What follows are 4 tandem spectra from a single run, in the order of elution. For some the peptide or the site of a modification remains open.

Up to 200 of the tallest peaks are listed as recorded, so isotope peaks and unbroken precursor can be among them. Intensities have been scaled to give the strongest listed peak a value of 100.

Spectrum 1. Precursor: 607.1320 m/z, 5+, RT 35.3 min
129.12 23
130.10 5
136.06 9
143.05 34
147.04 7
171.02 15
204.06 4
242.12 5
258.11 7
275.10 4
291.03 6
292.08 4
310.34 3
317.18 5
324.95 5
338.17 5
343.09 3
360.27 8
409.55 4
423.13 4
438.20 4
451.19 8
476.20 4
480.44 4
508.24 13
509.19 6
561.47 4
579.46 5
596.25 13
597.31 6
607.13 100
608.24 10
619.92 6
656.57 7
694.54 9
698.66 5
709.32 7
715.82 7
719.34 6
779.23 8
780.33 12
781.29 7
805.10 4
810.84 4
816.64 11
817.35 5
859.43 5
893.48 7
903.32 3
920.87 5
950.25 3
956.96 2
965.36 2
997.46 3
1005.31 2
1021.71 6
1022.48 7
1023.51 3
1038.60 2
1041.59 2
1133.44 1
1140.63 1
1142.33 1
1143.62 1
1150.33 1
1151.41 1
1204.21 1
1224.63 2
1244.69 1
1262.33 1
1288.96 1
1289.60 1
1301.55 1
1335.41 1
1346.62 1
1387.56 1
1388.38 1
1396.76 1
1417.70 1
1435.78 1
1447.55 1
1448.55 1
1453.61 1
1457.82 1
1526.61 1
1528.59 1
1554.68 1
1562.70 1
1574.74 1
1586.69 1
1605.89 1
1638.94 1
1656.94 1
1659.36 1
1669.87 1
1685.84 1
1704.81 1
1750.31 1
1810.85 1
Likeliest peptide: AVATIKPAHVLQEKEEQHQIAISAYQK picked at isotope +1, 0.40; or AVATIKPAHVLQ[Deamidated]EKEEQHQIAISAYQK, 0.20; or AVATIKPAHVLQEKEEQ[Deamidated]HQIAISAYQK, 0.15; or AVATIKPAHVLQEKEEQHQ[Deamidated]IAISAYQK, 0.05
Assigned peaks for the leading candidate:
129.12: y1-H2O
136.06: imm Y
143.05: a2
147.04: y1
171.02: b2
242.12: b3
258.11: y2-NH3
275.10: y2
343.09: b4
438.20: y3
509.19: y4
596.25: y5
597.31: y5 M+1
709.32: y6
780.33: y7
781.29: y7 M+1
816.64: y21 3+
893.48: y8
965.36: y16 2+
1005.31: b18 2+
1022.48: y17 2+
1224.63: y21 2+

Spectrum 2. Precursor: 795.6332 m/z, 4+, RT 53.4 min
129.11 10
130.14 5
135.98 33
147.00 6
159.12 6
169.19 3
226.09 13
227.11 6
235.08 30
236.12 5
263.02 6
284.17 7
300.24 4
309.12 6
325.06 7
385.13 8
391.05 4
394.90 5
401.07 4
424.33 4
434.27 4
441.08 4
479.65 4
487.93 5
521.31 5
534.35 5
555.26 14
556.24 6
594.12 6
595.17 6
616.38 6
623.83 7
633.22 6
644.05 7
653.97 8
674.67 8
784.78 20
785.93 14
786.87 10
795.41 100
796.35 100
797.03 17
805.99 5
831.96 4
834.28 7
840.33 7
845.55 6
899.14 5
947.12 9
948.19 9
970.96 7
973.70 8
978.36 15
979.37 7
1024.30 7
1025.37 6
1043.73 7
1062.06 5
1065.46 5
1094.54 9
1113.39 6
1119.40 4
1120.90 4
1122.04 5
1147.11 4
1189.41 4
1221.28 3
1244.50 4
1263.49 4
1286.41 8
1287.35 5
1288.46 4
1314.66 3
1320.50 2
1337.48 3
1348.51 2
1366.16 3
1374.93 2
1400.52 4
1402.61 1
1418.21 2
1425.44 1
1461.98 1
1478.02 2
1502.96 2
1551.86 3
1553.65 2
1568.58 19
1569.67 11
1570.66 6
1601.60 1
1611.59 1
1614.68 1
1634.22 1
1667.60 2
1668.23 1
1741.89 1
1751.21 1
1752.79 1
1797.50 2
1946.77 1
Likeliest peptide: YVGGSDRDQPPNPQVPASQCNQWVGITHK picked at isotope +1, 0.85
Assigned peaks:
129.11: y1-H2O
135.98: imm Y
147.00: y1
159.12: imm W
235.08: a2
263.02: b2
284.17: y2
385.13: y3
555.26: y5
556.24: y5 M+1
644.05: b12 2+
784.78: y14 2+
805.99: b15 2+
834.28: y15 2+
840.33: y7
845.55: b16-H2O 2+
947.12: y17 2+
948.19: y26-NH3 3+ or y26-H2O 3+
978.36: b9
979.37: b9 M+1
1065.46: y9-NH3
1263.49: b23 2+
1286.41: b12
1287.35: b12 M+1
1400.52: y12
1568.58: y14
1569.67: y14 M+1
1667.60: y15

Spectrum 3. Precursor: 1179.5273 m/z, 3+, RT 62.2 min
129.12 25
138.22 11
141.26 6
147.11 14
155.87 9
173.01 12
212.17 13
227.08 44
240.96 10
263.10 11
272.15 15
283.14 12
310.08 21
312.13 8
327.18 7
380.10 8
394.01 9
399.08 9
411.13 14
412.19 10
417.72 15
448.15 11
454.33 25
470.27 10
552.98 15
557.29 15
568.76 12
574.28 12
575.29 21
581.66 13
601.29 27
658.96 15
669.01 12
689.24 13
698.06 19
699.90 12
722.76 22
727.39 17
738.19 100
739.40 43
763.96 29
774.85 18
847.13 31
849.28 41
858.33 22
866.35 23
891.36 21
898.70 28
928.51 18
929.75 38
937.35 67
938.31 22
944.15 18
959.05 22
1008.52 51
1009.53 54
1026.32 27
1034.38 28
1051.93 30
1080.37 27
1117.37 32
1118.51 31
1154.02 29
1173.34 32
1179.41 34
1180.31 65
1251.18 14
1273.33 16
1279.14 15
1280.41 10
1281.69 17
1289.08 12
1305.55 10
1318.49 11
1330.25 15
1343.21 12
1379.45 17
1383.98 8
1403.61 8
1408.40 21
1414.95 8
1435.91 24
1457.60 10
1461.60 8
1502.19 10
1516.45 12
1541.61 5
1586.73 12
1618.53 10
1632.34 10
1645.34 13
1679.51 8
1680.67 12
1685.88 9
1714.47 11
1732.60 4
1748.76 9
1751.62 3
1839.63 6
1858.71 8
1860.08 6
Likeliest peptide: AEESN[Deamidated]KAEEQPETAAEAAAAEEEAAAAQPETTYK, 0.55; or AEESNKAEEQ[Deamidated]PETAAEAAAAEEEAAAAQPETTYK, 0.40
The site of the modification is ambiguous.
Assigned peaks for the leading candidate:
129.12: y1-H2O
147.11: y1
173.01: a2
310.08: y2
312.13: b3-H2O
399.08: b4-H2O
411.13: y3
722.76: b13 2+
738.19: y6
849.28: y7-NH3 or b16-H2O 2+
858.33: b16 2+
866.35: y7
929.75: b18 2+
937.35: y8
938.31: y8 M+1
1008.52: y9
1117.37: b10
1173.34: precursor-H2O 3+
1403.61: y27 2+
1408.40: y13
1586.73: b15
1679.51: y16
1732.60: y17-H2O
1839.63: b18-H2O

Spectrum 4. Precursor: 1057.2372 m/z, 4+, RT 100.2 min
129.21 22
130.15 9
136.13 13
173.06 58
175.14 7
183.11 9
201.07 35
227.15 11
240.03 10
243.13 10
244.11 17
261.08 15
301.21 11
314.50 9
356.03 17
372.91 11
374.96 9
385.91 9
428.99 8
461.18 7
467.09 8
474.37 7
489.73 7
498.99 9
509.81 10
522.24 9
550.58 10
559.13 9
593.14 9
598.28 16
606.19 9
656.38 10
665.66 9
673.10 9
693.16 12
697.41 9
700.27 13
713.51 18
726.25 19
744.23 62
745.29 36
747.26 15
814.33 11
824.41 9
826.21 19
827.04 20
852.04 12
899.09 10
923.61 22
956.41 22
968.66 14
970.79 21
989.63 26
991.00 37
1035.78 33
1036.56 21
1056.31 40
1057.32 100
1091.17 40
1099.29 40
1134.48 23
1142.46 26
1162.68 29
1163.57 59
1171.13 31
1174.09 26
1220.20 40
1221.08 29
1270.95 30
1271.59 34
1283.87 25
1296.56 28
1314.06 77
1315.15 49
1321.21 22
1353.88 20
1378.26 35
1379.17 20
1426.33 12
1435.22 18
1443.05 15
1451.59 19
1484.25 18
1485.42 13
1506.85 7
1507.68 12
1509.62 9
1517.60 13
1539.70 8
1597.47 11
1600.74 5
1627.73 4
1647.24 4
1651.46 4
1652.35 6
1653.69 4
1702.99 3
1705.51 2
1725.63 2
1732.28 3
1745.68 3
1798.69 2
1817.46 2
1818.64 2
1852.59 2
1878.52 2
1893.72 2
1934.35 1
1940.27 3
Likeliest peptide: KDNEDAAPEELEQQSTNGSSLAEVDEVTRQMEEFELR picked at isotope +2, 0.98
Assigned peaks:
175.14: y1
227.15: b2-NH3
244.11: b2
372.91: b7 2+
550.58: b10 2+
673.10: b6
693.16: y5
744.23: b7
745.29: b7 M+1
824.41: b8-NH3
991.00: y16 2+
1091.17: y18 2+
1099.29: b10
1134.48: y19 2+
1220.20: y21 2+
1270.95: y22 2+
1314.06: y23 2+
1378.26: y24 2+
1451.59: b13-H2O
1506.85: y26 2+

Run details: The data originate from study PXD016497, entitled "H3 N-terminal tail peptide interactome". Organism(s): Xenopus laevis. Conditions of this sample: material: egg extract; extract: biotinylated H3.3 N-terminal tail peptide pull-down, streptavidin beads. Enzyme: trypsin. The spectra come from Orbitrap Fusion, and fragmentation was by HCD. The fragment scans are low resolution (about ±0.5 m/z).